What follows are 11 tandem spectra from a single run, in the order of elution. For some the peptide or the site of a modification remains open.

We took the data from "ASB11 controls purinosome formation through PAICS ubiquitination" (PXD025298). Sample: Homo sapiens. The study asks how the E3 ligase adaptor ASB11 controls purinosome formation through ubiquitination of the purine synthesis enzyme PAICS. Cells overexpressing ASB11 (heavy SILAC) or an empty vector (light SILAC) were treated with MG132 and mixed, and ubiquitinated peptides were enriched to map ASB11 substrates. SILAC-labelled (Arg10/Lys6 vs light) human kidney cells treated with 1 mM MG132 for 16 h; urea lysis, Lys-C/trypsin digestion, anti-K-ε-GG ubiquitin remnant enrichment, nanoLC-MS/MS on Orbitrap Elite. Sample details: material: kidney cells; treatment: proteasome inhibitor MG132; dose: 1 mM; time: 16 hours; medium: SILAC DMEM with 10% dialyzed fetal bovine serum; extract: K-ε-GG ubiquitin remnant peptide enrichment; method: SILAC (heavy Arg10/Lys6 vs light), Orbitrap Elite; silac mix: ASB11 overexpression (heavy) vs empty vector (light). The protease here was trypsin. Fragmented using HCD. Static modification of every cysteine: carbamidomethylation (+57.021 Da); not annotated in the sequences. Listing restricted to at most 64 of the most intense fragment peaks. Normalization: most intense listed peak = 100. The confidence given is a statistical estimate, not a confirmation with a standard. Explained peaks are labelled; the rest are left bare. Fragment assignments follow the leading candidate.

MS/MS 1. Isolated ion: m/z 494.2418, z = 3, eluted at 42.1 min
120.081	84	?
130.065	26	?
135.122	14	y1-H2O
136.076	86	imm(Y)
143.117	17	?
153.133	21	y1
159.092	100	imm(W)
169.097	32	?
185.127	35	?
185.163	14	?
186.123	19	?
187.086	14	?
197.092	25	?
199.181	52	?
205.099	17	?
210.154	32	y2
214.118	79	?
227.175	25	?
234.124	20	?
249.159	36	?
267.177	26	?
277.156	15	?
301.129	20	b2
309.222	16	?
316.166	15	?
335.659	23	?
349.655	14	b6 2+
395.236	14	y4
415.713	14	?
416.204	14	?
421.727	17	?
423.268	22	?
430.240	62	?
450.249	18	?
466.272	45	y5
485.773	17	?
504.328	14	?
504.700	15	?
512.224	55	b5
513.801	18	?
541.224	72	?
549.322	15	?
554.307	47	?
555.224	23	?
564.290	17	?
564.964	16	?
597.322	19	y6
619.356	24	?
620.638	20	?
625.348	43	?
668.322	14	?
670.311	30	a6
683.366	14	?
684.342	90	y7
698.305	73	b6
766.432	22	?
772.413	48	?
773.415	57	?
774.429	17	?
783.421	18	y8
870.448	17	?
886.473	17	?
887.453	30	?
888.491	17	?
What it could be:
#1 HYGPGWVSMANAGK[+6.0201]	near certain

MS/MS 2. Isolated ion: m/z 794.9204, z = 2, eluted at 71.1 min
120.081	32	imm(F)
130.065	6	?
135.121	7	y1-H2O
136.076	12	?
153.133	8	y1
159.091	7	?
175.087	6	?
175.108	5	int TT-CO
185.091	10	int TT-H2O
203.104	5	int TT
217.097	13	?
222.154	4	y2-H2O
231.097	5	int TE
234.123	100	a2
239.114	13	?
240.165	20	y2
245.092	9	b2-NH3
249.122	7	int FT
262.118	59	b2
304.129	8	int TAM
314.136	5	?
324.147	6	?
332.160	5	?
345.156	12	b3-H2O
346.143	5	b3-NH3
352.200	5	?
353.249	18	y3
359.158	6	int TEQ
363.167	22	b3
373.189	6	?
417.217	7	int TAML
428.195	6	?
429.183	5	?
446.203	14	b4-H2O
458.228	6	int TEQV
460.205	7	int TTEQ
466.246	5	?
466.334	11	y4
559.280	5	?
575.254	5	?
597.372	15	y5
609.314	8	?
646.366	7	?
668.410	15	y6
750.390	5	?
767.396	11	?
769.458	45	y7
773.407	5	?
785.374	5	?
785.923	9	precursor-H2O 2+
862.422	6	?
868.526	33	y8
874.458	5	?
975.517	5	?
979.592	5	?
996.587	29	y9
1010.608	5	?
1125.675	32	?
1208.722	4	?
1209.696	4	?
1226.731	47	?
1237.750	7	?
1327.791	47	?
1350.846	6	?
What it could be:
#1 NFTTEQVTAMLLSK[+6.0201]	near certain

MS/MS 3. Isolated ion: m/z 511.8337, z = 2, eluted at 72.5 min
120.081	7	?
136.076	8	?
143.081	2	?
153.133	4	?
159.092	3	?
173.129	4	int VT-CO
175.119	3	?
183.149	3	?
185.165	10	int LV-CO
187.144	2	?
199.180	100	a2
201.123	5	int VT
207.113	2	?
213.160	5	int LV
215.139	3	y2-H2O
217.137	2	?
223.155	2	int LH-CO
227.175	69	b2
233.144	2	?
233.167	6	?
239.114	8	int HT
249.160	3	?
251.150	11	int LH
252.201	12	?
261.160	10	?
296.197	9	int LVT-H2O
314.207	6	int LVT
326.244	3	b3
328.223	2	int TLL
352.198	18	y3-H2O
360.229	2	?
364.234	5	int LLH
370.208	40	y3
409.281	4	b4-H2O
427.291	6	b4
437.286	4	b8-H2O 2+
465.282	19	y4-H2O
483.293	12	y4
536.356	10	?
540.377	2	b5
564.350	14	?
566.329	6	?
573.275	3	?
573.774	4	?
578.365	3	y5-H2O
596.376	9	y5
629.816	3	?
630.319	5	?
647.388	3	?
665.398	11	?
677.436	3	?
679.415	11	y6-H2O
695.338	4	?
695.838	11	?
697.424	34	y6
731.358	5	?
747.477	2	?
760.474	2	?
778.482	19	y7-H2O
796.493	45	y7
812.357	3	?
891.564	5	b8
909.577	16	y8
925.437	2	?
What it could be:
#1 ILVTLLHTL	near certain

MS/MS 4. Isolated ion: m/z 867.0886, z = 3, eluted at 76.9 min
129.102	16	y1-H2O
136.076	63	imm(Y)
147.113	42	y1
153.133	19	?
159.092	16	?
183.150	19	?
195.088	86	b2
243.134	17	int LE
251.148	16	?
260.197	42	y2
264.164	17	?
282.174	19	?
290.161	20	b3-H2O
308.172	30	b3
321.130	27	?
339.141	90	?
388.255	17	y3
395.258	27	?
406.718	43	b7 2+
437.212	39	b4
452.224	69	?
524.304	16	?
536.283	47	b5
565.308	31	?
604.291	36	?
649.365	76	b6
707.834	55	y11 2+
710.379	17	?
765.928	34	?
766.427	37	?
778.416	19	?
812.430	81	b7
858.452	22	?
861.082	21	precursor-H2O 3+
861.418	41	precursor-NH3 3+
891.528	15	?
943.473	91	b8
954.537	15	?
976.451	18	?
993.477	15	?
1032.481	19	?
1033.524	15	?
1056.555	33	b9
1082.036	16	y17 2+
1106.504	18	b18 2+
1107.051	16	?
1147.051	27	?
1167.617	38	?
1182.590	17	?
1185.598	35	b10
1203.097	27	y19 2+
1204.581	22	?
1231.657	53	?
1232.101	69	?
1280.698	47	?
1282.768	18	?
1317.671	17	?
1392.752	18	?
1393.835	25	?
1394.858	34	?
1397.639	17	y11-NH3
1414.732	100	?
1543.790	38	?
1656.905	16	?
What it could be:
#1 HGLEVIYMIEPIDEYCVQQLK + a sodium ion in place of a proton (+21.982 Da) (site open)	very likely

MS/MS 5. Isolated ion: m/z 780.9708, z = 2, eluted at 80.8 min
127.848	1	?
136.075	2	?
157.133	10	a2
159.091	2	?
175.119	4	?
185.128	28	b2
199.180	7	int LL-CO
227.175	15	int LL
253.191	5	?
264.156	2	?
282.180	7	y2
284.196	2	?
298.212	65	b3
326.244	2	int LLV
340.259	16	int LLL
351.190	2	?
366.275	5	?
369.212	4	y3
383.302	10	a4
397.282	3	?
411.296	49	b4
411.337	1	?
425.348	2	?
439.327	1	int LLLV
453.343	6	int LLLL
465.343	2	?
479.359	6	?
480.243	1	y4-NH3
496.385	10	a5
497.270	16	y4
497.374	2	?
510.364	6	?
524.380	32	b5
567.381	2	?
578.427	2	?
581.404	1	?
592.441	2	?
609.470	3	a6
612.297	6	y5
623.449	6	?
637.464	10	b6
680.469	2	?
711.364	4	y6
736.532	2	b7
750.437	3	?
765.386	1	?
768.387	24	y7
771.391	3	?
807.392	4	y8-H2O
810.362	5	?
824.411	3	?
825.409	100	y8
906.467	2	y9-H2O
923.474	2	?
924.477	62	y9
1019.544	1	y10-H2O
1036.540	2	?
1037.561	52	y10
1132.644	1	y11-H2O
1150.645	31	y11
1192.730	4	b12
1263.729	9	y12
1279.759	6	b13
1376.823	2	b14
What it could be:
#1 ALLLLLVGGVDQSPR[+10.0083]	near certain

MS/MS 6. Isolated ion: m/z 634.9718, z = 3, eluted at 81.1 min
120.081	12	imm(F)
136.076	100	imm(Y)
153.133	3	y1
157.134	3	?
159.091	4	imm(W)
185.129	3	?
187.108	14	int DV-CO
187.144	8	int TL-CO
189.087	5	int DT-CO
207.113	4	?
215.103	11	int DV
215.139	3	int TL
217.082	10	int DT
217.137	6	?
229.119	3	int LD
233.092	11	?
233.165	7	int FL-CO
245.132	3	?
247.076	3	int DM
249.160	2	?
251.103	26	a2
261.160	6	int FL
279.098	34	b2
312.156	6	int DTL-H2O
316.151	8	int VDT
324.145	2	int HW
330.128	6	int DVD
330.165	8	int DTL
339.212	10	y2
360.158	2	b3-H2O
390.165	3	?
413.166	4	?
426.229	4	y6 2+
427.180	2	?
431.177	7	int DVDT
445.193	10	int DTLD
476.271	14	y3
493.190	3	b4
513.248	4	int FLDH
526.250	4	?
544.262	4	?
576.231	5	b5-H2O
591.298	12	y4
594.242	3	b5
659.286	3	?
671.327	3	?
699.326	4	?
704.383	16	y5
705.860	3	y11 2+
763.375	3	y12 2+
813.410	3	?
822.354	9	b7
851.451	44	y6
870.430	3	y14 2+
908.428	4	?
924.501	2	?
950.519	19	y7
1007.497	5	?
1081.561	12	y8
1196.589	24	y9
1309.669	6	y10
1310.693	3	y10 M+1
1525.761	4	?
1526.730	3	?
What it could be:
#1 YDVDTLDMVFLDHWK[+6.0201]	near certain

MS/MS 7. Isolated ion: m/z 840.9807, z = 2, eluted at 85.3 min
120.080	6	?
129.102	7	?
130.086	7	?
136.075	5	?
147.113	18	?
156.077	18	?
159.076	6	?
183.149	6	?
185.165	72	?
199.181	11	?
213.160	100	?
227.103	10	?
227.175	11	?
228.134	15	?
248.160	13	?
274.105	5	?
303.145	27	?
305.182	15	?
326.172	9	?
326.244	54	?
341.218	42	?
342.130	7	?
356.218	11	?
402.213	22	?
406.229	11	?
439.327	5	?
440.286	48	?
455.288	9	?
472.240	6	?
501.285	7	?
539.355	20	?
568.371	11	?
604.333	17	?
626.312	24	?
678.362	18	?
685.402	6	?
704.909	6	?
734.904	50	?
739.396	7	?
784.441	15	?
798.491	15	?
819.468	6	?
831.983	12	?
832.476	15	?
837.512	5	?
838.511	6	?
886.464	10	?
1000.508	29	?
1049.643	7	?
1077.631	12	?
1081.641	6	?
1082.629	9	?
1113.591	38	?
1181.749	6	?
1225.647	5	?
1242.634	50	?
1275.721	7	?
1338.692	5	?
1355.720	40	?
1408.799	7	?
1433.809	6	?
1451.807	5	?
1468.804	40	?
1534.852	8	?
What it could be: not identified

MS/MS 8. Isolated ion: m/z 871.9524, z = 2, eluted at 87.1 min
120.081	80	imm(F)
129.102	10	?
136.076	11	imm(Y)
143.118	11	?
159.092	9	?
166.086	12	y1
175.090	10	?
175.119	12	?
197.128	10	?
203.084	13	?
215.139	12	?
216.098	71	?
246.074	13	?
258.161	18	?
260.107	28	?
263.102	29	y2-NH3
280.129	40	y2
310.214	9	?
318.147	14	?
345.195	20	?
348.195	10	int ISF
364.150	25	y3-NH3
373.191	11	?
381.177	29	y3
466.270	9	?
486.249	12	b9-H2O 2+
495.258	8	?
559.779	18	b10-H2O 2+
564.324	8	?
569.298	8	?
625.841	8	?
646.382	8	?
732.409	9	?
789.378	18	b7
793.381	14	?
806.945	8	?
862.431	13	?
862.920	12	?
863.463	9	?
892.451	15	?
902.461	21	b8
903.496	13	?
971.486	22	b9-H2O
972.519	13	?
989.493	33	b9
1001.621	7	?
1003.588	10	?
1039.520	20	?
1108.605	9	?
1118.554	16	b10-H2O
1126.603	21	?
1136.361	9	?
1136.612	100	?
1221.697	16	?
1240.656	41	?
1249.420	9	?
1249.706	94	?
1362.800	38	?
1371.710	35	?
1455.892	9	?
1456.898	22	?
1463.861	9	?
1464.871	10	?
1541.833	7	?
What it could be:
#1 KPVEGYDISFLITNF	very likely

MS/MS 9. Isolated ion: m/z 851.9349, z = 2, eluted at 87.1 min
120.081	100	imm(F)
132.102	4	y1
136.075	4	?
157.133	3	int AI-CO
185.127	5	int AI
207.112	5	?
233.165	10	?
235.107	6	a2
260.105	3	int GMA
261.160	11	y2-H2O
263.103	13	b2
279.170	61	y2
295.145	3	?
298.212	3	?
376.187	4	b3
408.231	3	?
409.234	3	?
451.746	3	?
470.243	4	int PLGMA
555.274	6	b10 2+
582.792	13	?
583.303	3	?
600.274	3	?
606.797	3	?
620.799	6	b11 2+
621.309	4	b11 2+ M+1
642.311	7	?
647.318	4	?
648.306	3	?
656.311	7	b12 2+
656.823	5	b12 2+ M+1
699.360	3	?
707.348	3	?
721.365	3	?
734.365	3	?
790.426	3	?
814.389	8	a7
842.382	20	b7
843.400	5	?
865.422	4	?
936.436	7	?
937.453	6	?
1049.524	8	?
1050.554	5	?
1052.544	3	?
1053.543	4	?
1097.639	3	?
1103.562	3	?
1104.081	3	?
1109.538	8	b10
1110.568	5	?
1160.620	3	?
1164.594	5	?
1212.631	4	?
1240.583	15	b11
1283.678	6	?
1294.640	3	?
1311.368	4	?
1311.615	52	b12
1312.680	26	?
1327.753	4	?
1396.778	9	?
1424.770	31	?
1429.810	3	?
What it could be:
#1 FDLSQNHPLGMAIFL	near certain

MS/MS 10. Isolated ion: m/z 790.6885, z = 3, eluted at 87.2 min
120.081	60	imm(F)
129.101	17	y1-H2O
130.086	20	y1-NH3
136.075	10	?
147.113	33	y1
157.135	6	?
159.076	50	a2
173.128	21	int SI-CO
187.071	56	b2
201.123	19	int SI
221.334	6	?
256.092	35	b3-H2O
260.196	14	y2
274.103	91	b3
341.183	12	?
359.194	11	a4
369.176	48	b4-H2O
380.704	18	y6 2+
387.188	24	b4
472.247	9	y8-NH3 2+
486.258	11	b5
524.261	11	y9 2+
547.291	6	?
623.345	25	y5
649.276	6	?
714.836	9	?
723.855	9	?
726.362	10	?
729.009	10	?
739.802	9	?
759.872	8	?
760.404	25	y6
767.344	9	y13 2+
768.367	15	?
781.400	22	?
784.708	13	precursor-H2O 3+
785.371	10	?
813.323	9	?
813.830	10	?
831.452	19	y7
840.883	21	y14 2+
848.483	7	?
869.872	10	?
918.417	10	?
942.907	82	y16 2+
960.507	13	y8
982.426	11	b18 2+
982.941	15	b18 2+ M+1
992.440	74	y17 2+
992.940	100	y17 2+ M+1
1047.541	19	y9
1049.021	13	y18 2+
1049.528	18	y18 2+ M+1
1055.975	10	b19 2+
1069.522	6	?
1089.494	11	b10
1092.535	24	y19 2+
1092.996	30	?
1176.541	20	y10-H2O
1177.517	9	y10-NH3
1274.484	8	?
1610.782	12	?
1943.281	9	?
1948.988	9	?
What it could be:
#1 DASIVGFFDDSFSEAHSEFLK + a sodium ion in place of a proton (+21.982 Da) (site open)	very likely

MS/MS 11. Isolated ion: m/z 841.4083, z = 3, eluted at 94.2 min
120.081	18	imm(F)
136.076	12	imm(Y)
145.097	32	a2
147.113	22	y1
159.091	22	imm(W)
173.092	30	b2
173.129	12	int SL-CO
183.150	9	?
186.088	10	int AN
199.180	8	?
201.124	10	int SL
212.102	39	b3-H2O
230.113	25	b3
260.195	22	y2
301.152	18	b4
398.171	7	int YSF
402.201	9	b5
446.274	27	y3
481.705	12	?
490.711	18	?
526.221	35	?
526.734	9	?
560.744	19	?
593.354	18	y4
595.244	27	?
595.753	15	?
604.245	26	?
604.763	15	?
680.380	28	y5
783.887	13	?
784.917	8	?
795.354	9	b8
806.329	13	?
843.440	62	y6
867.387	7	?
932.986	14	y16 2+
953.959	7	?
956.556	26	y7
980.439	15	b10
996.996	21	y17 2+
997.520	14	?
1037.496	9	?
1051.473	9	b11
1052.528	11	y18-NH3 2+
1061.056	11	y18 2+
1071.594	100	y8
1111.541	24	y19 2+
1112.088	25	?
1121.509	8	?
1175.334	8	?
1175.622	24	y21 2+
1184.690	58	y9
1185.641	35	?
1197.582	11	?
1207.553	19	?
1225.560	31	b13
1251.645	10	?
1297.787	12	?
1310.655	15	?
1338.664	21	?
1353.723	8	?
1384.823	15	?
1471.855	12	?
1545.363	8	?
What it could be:
#1 ATGATQQDANASSLLDIYSFWLK with a sodium ion in place of a proton (+21.982 Da) (unlocalised)	very likely